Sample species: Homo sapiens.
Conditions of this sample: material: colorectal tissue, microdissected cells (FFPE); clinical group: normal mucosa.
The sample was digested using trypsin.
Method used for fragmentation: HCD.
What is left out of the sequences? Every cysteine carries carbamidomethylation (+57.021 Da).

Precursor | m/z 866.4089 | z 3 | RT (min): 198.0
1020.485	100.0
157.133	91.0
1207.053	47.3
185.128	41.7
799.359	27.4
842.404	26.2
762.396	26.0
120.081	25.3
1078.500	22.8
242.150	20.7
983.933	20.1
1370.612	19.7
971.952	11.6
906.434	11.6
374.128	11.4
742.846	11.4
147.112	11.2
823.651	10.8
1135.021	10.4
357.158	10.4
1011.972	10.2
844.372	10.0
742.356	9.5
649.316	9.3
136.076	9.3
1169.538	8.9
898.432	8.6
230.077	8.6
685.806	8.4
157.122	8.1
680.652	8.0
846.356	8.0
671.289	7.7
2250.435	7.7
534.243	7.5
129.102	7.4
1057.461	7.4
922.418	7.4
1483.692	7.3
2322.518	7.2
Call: ALGSNDPMQSILNSLEQQHEEEK (99%)
PTMs: none | Precursor error: -1.0 ppm | Intensity explained: 71% | Bonds covered: 14 of 22 | Taxon: Homo sapiens | Residues whose order the peaks leave open: A1-L2, N5-D6, S10-I11, N13-S14, L15-Q17
Identified fragments:
y17^2+: 1020.485
a2: 157.133
y21^2+: 1207.053
b2: 185.128
y6: 799.359
y14^2+: 842.404
b3: 242.150
y11: 1370.612
y16^2+: 971.952
y15^2+: 906.434
GSND internal: 374.128
y1: 147.112
y19^2+: 1135.021
PMQ internal: 357.158
y17-NH3^2+: 1011.972
y12^2+: 742.356
y9: 1169.538
ND internal: 230.077
y11^2+: 685.806
y5: 671.289
y4: 534.243
y1-H2O: 129.102
y12: 1483.692